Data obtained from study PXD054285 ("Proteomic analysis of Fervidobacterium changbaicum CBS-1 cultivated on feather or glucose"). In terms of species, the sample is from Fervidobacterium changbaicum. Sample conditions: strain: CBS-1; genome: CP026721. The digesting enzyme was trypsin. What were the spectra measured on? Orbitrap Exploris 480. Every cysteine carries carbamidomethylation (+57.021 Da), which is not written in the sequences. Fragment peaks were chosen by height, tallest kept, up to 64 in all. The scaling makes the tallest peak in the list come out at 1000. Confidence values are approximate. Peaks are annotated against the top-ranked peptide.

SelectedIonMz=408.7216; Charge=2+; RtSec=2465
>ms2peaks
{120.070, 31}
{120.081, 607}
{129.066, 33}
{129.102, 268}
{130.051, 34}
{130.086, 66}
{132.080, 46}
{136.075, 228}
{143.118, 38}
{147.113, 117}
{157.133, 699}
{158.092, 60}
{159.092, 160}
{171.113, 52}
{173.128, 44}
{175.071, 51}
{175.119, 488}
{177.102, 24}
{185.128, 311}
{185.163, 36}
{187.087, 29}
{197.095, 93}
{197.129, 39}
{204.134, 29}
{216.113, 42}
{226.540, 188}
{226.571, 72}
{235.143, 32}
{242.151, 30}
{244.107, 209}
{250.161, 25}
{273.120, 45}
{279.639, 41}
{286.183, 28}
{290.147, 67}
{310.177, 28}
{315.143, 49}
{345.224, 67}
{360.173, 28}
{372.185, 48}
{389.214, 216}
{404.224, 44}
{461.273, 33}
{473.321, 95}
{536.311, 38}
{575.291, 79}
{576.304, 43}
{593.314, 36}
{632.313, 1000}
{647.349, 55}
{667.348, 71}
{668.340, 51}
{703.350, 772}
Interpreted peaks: y5 at 632.313; y6 at 703.350; a2 at 157.133; y1 at 175.119; b2 at 185.128; y3 at 389.214; internal GW at 244.107; Imm-W at 159.092; y4 at 575.291; y2 at 290.147; y1-NH3 at 158.092; internal AGW at 315.143; y3-NH3 at 372.185; y2-NH3 at 273.120; internal GW-CO at 216.113; y4-NH3++ at 279.639; internal AG at 129.066; b3 at 242.151
Proposed sequence: LAGWVDR (prob. 99%)
Formula: C37H57N11O10 | Share of listed intensity explained: 61% | From protein: Aspartate--tRNA ligase (aspS, A0ABX5QSK6)